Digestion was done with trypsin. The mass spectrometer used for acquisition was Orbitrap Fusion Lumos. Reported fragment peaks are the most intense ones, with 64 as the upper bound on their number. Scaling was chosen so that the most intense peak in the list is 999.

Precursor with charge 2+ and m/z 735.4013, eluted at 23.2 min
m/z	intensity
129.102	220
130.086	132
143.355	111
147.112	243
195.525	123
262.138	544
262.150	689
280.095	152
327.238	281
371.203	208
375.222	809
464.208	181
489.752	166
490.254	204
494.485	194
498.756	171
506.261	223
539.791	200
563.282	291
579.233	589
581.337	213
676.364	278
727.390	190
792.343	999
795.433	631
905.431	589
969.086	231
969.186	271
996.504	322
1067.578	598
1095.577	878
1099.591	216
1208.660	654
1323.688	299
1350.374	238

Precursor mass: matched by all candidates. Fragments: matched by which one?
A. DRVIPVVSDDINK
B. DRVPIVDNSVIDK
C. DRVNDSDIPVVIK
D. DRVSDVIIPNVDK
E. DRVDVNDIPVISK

B, DRVPIVDNSVIDK. Number of matched b and y ions: 5 for A, 12 for B, 4 for C, 6 for D and 4 for E.

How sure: confident
Ion assignments: b10 at 1095.577, y3 at 375.222, b11 at 1208.660, b7 at 795.433, a10 at 1067.578, y2 at 262.138, b9 at 996.504, b12 at 1323.688, y1 at 147.112, y1-H2O at 129.102, y10 at 1099.591, b5 at 581.337, b3 at 371.203, b9-H2O++ iso1 at 490.254, b9++ at 498.756, b9-H2O++ at 489.752, y1-NH3 at 130.086